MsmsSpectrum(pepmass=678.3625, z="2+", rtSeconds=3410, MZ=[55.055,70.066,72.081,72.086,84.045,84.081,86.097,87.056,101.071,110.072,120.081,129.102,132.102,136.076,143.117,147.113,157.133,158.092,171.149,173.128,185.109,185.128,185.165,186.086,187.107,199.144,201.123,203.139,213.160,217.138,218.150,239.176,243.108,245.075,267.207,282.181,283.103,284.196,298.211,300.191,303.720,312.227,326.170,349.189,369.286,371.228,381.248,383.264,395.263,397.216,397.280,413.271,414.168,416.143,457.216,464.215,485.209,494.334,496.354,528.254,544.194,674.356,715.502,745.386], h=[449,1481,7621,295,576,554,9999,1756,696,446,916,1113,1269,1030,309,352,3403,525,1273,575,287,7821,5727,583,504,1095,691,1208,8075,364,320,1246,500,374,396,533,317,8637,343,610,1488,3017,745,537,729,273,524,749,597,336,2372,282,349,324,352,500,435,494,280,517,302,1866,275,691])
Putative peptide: ALVIVDEGNQNAL, 0.99
Chemical formula: C58H98N16O21
Bonds covered: 6 of 12
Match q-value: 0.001
From protein: Large ribosomal subunit protein uL4 (rplD, A0A3F3H028)
Termini: one end was not made by the enzyme
Stretches of unproven order: A1-L2, D6-N11
Marked peaks: 72.081 imm(V) | 84.045 imm(E-H2O) | 86.097 imm(L/I) | 87.056 imm(N) | 101.071 imm(Q) | 132.102 y1 | 157.133 a2 | 158.092 int. NA-CO | 185.128 b2 | 185.165 int. LV-CO | 186.086 int. NA | 203.139 y2 | 213.160 int. LV | 243.108 int. NQ | 245.075 int. DE | 284.196 b3 | 312.227 int. VIV | 369.286 a4 | 397.280 b4 | 416.143 int. DEGN | 496.354 b5

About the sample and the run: Source species: Fructobacillus tropaeoli. Conditions of this sample: strain: CRL 2034; material: cell-free extract; medium: MRSf; time: 24 h growth; extract: size-exclusion chromatography selenium peak fraction, trypsin digest. The protease used was trypsin. The measurements used Q Exactive HF as the mass spectrometer and HCD for fragmentation.